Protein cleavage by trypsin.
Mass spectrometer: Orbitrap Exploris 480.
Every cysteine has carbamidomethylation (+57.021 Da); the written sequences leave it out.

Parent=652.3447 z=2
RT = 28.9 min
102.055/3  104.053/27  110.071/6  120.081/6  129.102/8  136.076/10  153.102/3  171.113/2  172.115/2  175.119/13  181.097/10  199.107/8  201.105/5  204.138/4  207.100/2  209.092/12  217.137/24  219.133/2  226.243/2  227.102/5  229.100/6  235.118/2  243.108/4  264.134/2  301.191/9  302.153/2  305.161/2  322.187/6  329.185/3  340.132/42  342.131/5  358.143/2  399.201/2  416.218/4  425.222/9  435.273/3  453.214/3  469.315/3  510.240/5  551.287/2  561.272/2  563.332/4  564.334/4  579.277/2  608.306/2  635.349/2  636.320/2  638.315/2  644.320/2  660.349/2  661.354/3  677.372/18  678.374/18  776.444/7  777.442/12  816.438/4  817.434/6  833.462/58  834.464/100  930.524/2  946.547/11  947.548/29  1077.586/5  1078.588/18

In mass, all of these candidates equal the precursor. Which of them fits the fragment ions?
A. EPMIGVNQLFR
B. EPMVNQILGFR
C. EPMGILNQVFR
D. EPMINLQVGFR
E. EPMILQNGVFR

Answer: A
Matches (b and y ions) = 11 for A, 6 for B, 7 for C, 7 for D and 7 for E.

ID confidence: almost certain, 99%
Fragment assignments: y7 = 833.462 | b3-H2O = 340.132 | immonium M = 104.053 | y5 = 677.372 | y1 = 175.119 | b2-H2O = 209.092 | y8 = 946.547 | a2 = 199.107 | y6 = 776.444 | y2 = 322.187 | internal PM = 229.100 | immonium F = 120.081 | b2 = 227.102 | b5-H2O = 510.240 | y9 = 1077.586 | internal PM-CO = 201.105 | y7-NH3 = 816.438 | y4 = 563.332 | internal NQ = 243.108 | y3 = 435.273 | b4-H2O = 453.214 | a1 = 102.055 | b3 = 358.143 | internal MIG = 302.153 | y2-NH3 = 305.161 | y5-NH3 = 660.349 | internal GVNQ = 399.201 | internal IG = 171.113